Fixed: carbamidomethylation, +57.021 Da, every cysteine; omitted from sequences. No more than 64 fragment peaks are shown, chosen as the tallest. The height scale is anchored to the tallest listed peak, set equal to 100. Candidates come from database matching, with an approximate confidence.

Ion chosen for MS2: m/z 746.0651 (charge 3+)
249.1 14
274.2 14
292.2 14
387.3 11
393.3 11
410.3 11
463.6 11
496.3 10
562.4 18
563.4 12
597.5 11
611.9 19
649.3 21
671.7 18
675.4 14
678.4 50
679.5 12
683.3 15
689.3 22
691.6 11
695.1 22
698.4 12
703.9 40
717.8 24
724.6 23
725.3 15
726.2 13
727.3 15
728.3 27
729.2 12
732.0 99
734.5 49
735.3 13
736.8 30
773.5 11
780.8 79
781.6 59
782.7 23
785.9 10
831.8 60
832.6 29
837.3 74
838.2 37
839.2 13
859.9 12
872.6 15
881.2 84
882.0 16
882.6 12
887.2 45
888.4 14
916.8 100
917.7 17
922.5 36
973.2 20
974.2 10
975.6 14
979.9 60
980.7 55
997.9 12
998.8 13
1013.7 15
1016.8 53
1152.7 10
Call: GFSIAVVEHIVASSNQTAHLR 0.99
Modified residues: none
Elemental formula: C98H158N30O30
Mass error: -1.1 ppm
Intensity explained: 33%
Bonds covered: 12 of 20
Measured neutral mass: 2235.173 Da
What each peak is: 274.2 = b3-H2O; 292.2 = b3; 387.3 = b4-H2O; 496.3 = y4; 597.5 = y5; 649.3 = y12++ or y18+++; 678.4 = y19+++; 717.8 = y13++; 725.3 = y6; 727.3 = y20+++; 831.8 = y15++; 881.2 = y16++; 916.8 = y17++; 922.5 = b9-H2O; 973.2 = y18++; 1013.7 = y9; 1016.8 = y19++; 1152.7 = b11

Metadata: In terms of species, the sample is from Trypanosoma brucei brucei TREU927. Sample conditions: strain: TREU927; material: affinity-purified mitoribosomal small subunit assembly intermediate. Proteolytic enzyme: trypsin. These spectra were measured on LTQ Orbitrap Elite. Fragments were measured at unit resolution, so match them within 0.5 m/z.